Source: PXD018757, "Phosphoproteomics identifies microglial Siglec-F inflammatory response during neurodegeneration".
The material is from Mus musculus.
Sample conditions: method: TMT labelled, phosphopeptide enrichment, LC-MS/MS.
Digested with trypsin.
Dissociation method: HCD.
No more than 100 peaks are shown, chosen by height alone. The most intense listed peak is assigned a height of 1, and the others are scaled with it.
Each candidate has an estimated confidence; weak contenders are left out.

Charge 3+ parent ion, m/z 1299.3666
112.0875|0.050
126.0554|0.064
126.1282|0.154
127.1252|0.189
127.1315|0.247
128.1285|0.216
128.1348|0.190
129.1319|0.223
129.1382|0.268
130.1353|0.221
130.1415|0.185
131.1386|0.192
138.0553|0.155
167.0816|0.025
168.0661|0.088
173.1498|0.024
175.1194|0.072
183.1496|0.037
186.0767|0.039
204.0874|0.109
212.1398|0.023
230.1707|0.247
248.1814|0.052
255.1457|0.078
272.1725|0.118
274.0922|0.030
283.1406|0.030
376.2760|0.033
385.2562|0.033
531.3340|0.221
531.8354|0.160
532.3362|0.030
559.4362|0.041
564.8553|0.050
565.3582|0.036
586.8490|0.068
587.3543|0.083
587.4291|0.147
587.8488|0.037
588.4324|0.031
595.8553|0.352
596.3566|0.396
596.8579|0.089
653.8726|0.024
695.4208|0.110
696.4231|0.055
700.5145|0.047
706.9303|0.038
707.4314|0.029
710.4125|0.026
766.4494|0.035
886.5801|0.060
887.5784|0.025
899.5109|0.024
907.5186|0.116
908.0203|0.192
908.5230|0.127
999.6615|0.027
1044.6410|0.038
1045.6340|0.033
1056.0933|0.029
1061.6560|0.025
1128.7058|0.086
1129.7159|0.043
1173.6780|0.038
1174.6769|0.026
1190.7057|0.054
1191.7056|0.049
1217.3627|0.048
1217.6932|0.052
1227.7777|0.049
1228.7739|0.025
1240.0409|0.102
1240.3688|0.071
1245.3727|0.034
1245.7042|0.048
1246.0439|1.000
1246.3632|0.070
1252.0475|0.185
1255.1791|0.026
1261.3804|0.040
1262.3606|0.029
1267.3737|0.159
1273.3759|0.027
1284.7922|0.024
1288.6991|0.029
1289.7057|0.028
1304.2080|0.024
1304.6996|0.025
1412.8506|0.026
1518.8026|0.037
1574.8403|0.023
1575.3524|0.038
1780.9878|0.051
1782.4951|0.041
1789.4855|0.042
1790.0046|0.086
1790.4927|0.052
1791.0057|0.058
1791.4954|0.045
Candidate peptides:
- [TMT6plex]-K[TMT6plex]IGELEVGQM[Oxidation]ENIS[Phospho]PGQIIDEPIRPVNIPR: 0.99
Calculated mass: 3895.0684 Da
Precursor mass error: +2.4 ppm
Explained intensity: 64%
Cleavages seen: 16 of 29
Source protein: Unconventional myosin-Va (Myo5a, Q99104)
Position in protein: 1437-1466
Order not shown by the fragments: G3-E4, M10-S14, P15-Q17, I18-D20, P22-R24, P25-N27
Ions assigned: 175.1194 -> y(1), 272.1725 -> y(2), 385.2562 -> y(3), 695.4208 -> y(6), 1061.6560 -> y(9), 531.3340 -> y(9) 2+, 1190.7057 -> y(10), 595.8553 -> y(10) 2+, 766.4494 -> y(13) 2+, 907.5186 -> y(16) 2+, 587.4291 -> b(1), 700.5145 -> b(2), 886.5801 -> b(4), 999.6615 -> b(5), 1128.7058 -> b(6), 564.8553 -> b(6) 2+, 1227.7777 -> b(7), 1284.7922 -> b(8), 1412.8506 -> b(9), 706.9303 -> b(9) 2+, 255.1457 -> y(2)-NH3, 1044.6410 -> y(9)-NH3, 1173.6780 -> y(10)-NH3, 586.8490 -> y(10)-H2O 2+, 1288.6991 -> y(11)-NH3, 559.4362 -> a(1), 283.1406 -> int(PGQ), 112.0875 -> R-NH3 immonium, 230.1707 -> intact tag, 126.1282 -> reporter ion, 127.1252 -> reporter ion, 127.1315 -> reporter ion, 128.1285 -> reporter ion, 128.1348 -> reporter ion, 129.1319 -> reporter ion, 129.1382 -> reporter ion, 130.1353 -> reporter ion, 130.1415 -> reporter ion, 131.1386 -> reporter ion, 531.8354 -> y(9) 2+ M+1, 532.3362 -> y(9) 2+ M+2, 565.3582 -> b(6) 2+ M+1, 587.3543 -> y(10)-H2O 2+ M+1, 588.4324 -> b(1) M+1, 596.3566 -> y(10) 2+ M+1, 596.8579 -> y(10) 2+ M+2, 696.4231 -> y(6) M+1, 707.4314 -> b(9) 2+ M+1, 887.5784 -> b(4) M+1, 908.0203 -> y(16) 2+ M+1, 908.5230 -> y(16) 2+ M+2, 1129.7159 -> b(6) M+1, 1174.6769 -> y(10)-NH3 M+1, 1191.7056 -> y(10) M+1, 1228.7739 -> b(7) M+1, 1289.7057 -> y(11)-NH3 M+1